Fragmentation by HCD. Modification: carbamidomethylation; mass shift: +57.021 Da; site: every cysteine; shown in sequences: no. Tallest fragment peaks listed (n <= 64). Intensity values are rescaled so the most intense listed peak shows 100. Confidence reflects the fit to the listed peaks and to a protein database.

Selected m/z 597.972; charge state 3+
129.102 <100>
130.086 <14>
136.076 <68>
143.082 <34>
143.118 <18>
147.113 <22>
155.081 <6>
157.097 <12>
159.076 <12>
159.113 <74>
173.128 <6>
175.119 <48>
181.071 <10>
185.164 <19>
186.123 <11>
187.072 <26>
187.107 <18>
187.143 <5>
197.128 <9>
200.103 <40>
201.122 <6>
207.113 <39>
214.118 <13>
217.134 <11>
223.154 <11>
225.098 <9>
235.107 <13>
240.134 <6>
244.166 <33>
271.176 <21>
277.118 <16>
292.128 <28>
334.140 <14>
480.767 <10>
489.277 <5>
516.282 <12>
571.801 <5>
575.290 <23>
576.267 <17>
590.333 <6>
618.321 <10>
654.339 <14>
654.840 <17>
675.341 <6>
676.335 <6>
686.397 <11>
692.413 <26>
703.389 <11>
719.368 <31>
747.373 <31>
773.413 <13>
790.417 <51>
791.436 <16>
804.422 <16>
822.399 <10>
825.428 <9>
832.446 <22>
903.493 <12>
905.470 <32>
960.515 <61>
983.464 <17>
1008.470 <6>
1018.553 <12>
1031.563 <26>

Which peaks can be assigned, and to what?
143.082 = b2, 175.119 = y1, 200.103 = b3, 214.118 = internal GVG, 334.140 = internal GEF, 480.767 = y9++, 516.282 = y10++, 571.801 = y11-H2O++, 575.290 = y5, 654.339 = y12++, 654.840 = y12++ iso1, 703.389 = y6, 747.373 = y14++, 790.417 = y7, 825.428 = y16++, 903.493 = y8, 960.515 = y9, 1031.563 = y10

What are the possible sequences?
AAGVGEFEAGISKNGQTR [very strong, 99%]

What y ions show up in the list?
y1, y5, y6, y7, y8, y9, y10, y12, y14 and y16.